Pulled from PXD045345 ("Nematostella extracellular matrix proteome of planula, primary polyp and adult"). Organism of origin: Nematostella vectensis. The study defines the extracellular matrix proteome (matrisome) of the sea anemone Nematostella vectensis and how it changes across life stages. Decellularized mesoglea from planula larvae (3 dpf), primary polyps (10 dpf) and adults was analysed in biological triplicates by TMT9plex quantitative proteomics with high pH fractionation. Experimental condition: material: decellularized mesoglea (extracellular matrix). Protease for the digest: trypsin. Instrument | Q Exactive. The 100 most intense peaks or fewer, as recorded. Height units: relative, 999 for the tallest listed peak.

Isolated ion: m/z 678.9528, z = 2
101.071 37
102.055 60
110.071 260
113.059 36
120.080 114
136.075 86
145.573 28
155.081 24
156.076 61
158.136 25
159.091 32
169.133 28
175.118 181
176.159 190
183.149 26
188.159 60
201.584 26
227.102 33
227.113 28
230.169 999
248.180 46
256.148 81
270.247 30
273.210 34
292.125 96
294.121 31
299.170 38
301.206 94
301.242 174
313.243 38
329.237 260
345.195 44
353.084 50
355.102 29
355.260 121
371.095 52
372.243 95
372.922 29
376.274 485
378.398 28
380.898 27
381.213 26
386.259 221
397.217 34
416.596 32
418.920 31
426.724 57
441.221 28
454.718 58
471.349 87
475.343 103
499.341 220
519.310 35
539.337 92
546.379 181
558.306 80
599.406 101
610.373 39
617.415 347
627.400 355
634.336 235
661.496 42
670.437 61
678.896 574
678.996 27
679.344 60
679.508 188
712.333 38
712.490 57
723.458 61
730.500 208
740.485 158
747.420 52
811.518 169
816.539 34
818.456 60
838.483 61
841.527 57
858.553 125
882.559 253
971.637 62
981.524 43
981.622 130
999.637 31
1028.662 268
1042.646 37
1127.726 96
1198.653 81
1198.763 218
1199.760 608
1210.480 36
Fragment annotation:
y1+ +K(tmt) 376.27
y2+ +V 475.34
y3+ +A 546.38
y4+ +A 617.42
y5+ +I 730.50
y6+ +Q 858.55
y7+ +L 971.64
y8+ +G 1028.66
b1+ +(tmt)-V 329.24
b2+ +G 386.26
b3+ +L 499.34
b4+ +Q 627.40
b5+ +I 740.49
b6+ +A 811.52
b7+ +A 882.56
b8+ +V 981.62
y4-H2O+ 599.41
y6-NH3+ 841.53
b4-NH3+ 610.37
b5-NH3+ 723.46
a1+ 301.24
a3+ 471.35
a5+ 712.49
prec-NH3++ 670.44
GLQ internal 299.17
immonium Q 101.07
tag ion 230.17
Assignment: (tmt)-VGLQIAAVK(tmt)
Certainty: 0.99
Monoisotopic mass: 1355.8906 Da; Precursor error: +0.3 ppm; Cleavages seen: 8 of 8; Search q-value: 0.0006; Measured neutral mass: 1355.891 Da; Residues whose order the peaks leave open: none